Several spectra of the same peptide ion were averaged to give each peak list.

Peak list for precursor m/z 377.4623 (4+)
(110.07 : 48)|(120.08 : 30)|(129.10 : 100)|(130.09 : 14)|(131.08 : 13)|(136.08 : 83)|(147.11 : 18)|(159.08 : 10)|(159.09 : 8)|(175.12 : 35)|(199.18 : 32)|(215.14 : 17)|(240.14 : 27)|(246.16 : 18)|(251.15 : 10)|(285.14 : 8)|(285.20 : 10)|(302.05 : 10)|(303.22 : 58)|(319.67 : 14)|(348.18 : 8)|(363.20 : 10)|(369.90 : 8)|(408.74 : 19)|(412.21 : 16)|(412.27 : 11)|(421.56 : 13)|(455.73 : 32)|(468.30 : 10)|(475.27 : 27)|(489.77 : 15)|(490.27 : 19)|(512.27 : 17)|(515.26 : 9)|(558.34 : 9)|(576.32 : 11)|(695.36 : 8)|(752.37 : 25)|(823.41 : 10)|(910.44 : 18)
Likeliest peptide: LLEKISAGGYGDKR
Conf.: confident, 99%
Mods: none
Elemental formula: C66H111N19O21
Bonds covered: 10 of 13
Source protein: Transcriptional regulatory protein RcsB (rcsB, P0DMC7)
Organism: Escherichia coli
Residues whose order the peaks leave open: L1-E3, G11-D12
Peaks accounted for: internal-SA-CO (131.08), imm. Y (136.08), internal-SA (159.08), y4+++ (159.09), y1 (175.12), a2 (199.18), y2-H2O (285.20), y2 (303.22), y5++ (319.67), y6++ (348.18), y8++ (412.21), y9++ (455.73), y4 (475.27), y10++ (512.27), y11++ (576.32), y6 (695.36), y7 (752.37), y8 (823.41), y9 (910.44)

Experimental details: Origin (species): Escherichia coli. How were the ions fragmented? By HCD.